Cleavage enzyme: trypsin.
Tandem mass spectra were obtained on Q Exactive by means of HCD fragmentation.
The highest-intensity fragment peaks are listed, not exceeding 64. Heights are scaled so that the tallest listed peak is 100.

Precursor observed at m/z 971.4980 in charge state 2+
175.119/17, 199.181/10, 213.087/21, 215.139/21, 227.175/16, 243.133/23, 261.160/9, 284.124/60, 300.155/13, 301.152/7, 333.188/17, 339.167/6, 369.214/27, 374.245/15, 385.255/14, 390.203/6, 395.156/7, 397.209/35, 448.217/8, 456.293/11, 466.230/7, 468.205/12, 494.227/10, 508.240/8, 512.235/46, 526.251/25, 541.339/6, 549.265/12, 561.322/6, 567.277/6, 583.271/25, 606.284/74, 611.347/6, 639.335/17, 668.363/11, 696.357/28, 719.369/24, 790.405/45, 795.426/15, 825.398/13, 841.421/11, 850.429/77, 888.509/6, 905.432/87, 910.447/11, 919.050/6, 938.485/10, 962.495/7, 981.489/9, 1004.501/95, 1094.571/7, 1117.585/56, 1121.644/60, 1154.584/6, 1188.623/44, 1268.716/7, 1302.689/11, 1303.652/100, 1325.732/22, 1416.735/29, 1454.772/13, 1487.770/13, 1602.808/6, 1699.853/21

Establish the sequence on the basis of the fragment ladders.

The precursor ion at m/z 971.4980 carries charge 2+, so its neutral mass is 1940.981 Da.

y ladder, read from the C-terminal end, beginning with water plus a proton (19.018):
y1 175.119: +156.101 = R
y3 333.188: +158.069 = a gap that may be A + S, or G + T (this step gives no order)
y4 448.217: +115.029 = D
y5 549.265: +101.048 = T
y6 606.284: +57.019 = G
y7 719.369: +113.085 = L/I
y8 790.405: +71.036 = A
y9 905.432: +115.027 = D
y10 1004.501: +99.069 = V
y11 1117.585: +113.084 = L/I
y12 1188.623: +71.038 = A
y13 1303.652: +115.029 = D
y14 1416.735: +113.083 = L/I
y15 1487.770: +71.035 = A
y16 1602.808: +115.038 = D
y17 1699.853: +97.045 = P
From the end of the y ladder to the whole peptide (MH+): 242.14 = a gap that may be E + L/I, or K + N (this step gives no order)

b ladder as read from the N-terminus, with a proton (1.007) as the base:
b2 243.133: +242.126 = a gap that may be E + L/I, or K + N (this step gives no order)
b? 526.251: +283.118 = a gap that may be P + W (this step gives no order)
b? 639.335: +113.084 = L/I
b? 825.398: +186.063 = a gap that may be W, or A + D, or E + G (this step gives no order)
b? 938.485: +113.087 = L/I

Result: (242.126 Da)PDALDALVDALGTD(158.069 Da)R, incomplete where a mass is shown. I and L are not distinguished.

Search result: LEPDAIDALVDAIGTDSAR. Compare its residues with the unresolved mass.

LE accounts for the 242.126 gap (calc. 242.127).
SA accounts for the 158.069 gap (calc. 158.069).
The peptide's calculated mass is 1940.969 Da.

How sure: 99%
Assignments: 175.119 -> y1 | 213.087 -> internal-PD | 215.139 -> a2 | 243.133 -> b2 | 284.124 -> internal-PDA | 300.155 -> internal-DAI | 333.188 -> y3 | 397.209 -> internal-PDAI | 448.217 -> y4 | 508.240 -> b5-H2O | 512.235 -> internal-PDAID | 526.251 -> b5 | 549.265 -> y5 | 583.271 -> internal-PDAIDA | 606.284 -> y6 | 639.335 -> b6 | 719.369 -> y7 | 790.405 -> y8 | 825.398 -> b8 | 841.421 -> y17-H2O++ | 850.429 -> y17++ | 905.432 -> y9 | 938.485 -> b9 | 962.495 -> prec-H2O++ | 1004.501 -> y10 | 1117.585 -> y11 | 1188.623 -> y12 | 1303.652 -> y13 | 1416.735 -> y14 | 1487.770 -> y15 | 1602.808 -> y16 | 1699.853 -> y17